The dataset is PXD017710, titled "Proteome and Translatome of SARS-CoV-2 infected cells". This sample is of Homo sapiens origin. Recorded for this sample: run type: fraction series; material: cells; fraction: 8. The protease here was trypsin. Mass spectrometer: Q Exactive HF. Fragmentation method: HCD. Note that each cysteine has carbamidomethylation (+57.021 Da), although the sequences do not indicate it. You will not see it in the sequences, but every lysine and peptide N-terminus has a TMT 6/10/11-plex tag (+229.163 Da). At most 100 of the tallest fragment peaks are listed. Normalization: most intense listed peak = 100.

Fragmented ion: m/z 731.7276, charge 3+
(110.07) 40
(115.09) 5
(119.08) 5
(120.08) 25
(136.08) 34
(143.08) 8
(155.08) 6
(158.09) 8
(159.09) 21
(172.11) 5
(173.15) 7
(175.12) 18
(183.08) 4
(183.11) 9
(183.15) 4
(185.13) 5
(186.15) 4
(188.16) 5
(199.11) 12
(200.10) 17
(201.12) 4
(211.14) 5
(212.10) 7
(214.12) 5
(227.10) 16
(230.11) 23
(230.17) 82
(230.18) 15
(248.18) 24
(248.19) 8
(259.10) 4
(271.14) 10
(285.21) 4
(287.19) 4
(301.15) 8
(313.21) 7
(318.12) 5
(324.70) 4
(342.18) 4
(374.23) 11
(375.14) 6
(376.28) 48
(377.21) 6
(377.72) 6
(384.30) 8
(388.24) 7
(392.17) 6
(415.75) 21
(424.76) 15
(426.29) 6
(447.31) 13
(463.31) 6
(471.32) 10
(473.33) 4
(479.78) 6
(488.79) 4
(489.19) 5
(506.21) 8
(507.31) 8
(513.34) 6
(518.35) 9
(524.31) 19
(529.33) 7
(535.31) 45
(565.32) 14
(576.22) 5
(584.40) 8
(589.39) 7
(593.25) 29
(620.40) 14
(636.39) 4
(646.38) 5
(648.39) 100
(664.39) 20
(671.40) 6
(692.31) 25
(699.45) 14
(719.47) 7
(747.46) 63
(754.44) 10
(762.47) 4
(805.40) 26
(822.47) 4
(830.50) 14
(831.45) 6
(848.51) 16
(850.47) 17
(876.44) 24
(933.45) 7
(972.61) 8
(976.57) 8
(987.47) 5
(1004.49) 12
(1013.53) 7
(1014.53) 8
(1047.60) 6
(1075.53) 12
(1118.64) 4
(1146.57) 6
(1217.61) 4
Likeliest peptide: GTFLVTQAAAQALVSNGCR (99%)
Mods: only the fixed ones
Molecular formula: C91[13C]4H158N27[15N]O29S
Calculated monoisotopic mass: 2192.1575 Da
Cleavages seen: 17 of 18
Protein match: (3R)-3-hydroxyacyl-CoA dehydrogenase (HSD17B8, Q92506)
Residues the ladder does not order: G17-C18
Fragment assignments:
mz,ion
648.39,b4
230.17,tag ion
747.46,b5
535.31,b3
593.25,y5
805.40,y7
120.08,Imm-F
692.31,y6
876.44,y8
175.12,y1
848.51,b6
830.50,b6-H2O
620.40,a4
1075.53,y10
1004.49,y9
271.14,internal QAA
507.31,a3
158.09,y1-NH3
976.57,b7
301.15,internal TQA
506.21,y4
388.24,b2
719.47,a5
1047.60,b8
1146.57,y11
392.17,y3
375.14,y3-NH3
489.19,y4-NH3
987.47,y9-NH3
576.22,y5-NH3
318.12,y2-NH3
214.12,internal AAA
1118.64,b9
287.19,b1
1217.61,y12
259.10,internal SNG
342.18,internal QAAA